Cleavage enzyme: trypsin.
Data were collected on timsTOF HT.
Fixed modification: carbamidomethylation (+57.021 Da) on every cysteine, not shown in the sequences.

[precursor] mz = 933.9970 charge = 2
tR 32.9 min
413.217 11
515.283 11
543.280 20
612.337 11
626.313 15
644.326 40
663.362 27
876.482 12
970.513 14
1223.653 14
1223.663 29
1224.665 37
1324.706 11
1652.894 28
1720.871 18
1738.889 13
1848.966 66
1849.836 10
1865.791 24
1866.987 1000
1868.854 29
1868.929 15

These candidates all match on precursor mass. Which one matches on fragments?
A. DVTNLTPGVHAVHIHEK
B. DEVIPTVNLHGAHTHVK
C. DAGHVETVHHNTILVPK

Option A: DVTNLTPGVHAVHIHEK. Matched ions (b and y): 11 for A, 2 for B and 2 for C.

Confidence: 99%
Matched peaks:
  1866.987 p
  644.326 b6
  1224.665 y11 13C
  1223.663 y11
  1652.894 y15
  663.362 y5
  543.280 b5
  1720.871 b16
  626.313 b6-18
  970.513 y8
  876.482 y16^2
  515.283 a5
  413.217 y3
  612.337 y11^2
  1324.706 y12